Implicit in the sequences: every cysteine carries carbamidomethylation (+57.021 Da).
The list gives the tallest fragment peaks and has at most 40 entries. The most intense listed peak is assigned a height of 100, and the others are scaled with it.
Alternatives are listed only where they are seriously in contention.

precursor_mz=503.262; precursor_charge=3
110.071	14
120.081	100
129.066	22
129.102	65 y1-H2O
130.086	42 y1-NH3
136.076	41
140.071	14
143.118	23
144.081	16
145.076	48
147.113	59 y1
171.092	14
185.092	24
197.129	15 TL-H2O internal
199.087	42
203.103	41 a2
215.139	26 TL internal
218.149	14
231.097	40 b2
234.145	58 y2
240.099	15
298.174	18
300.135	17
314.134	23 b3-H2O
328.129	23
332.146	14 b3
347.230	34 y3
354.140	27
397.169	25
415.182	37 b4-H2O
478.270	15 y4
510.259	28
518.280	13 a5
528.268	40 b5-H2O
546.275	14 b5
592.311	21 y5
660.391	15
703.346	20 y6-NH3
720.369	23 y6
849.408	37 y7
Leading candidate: TETTLIEQNMLSK
Match confidence: 0.99
Not ruled out: none
Share of listed intensity explained: 54%; Backbone bonds with an ion: 10 of 12; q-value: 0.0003; Protein: UPF0174 protein HP_1588 (HP_1588, O26107); Location: 103-115; Taxon: Helicobacter pylori; Measured neutral mass: 1506.764 Da; Stretches of unproven order: T1-E2, T4-L5

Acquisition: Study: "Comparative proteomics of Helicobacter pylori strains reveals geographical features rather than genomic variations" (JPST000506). Experimental condition: organism: Helicobacter pylori. The proteins underwent trypsin digestion.